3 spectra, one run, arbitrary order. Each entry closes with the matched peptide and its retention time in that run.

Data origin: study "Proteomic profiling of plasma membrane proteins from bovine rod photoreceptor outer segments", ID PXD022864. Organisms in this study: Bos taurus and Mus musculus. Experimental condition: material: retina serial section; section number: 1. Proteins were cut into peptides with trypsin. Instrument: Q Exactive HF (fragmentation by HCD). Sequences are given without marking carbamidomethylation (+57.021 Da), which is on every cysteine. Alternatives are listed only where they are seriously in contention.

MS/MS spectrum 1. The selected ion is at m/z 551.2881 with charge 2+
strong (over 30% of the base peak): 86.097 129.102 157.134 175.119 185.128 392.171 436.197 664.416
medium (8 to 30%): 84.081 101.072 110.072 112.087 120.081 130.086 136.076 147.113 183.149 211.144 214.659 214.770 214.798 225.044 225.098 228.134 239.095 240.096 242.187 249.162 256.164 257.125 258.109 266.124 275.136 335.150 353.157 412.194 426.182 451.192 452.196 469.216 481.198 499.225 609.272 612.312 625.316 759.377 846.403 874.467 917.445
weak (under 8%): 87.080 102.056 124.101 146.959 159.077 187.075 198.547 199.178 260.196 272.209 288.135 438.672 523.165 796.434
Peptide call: ALASFISHQQ [confident, 99%]
Fragment annotation:
mz,ion
157.134,a2
86.097,immonium L/I
185.128,b2
499.225,y4
120.081,immonium F
110.072,immonium H
612.312,y5
412.194,y3
846.403,y7
256.164,b3
258.109,y2-NH3
353.157,int. SHQ
917.445,y8
257.125,y2-H2O
275.136,y2
759.377,y6
101.072,immonium Q
tR = 54.2 min

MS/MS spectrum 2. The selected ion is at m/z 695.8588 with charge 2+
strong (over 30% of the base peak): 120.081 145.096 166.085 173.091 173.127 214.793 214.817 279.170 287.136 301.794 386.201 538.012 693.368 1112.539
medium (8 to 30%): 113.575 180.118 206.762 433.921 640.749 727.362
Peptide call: TANVVAHGFTNLF [confident, 99%]
Fragment annotation:
mz,ion
145.096,a2
120.081,immonium F
1112.539,b11
173.091,b2
386.201,b4
287.136,b3
279.170,y2
693.368,b7
166.085,y1
tR = 81.5 min

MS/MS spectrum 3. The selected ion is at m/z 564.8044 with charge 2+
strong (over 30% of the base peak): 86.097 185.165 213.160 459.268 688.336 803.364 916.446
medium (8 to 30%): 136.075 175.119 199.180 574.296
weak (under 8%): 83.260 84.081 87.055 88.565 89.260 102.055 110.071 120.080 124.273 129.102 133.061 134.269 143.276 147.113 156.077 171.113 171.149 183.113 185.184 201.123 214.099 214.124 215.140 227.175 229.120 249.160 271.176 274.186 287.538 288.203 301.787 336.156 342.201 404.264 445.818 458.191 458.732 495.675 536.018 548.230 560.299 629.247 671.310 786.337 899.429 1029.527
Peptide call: VLLDNDGNIR [confident, 99%]
Fragment annotation:
mz,ion
185.165,a2
86.097,immonium L/I
916.446,y8
803.364,y7
213.160,b2
459.268,y4
688.336,y6
175.119,y1
199.180,int. LL-CO
574.296,y5
786.337,y7-NH3
1029.527,y9
288.203,y2
229.120,int. LD
201.123,int. LD-CO
227.175,int. LL
899.429,y8-NH3
671.310,y6-NH3
342.201,int. LLD
271.176,y2-NH3
458.191,int. LDND
87.055,immonium N
458.732,y8^2+
336.156,y6-NH3^2+
tR = 47.6 min